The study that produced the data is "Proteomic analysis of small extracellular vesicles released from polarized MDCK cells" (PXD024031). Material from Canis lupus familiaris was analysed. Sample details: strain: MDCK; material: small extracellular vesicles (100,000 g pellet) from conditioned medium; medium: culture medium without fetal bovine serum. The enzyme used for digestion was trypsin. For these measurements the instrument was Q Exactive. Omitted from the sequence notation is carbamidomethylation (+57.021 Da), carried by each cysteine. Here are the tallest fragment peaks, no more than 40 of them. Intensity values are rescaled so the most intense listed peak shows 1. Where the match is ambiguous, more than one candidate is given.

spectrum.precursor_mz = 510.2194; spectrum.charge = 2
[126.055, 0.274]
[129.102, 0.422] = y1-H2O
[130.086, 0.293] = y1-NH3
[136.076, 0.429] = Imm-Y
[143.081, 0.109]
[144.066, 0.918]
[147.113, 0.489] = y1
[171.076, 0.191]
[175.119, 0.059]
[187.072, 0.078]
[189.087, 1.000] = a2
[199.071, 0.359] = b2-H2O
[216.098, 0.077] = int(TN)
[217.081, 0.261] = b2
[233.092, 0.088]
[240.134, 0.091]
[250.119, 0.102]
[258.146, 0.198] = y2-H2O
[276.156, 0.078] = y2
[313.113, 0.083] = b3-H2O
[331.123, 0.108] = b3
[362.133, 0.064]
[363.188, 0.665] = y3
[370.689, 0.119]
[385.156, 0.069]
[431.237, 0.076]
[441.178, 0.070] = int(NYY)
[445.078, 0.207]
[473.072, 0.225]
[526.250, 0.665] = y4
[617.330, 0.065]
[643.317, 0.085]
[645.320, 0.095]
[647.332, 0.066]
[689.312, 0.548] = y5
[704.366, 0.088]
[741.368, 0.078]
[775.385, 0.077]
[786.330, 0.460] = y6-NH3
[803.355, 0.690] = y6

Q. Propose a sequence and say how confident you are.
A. DTNYYSEK - 99%

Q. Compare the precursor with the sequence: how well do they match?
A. That is an error of -0.1 ppm, since the calculated m/z is 510.2195.

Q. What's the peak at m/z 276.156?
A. At m/z 276.156 the ion is y2, which denotes the last 2 residues (EK), charge 1+.

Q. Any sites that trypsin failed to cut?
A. None present.

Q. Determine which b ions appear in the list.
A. b2 and b3.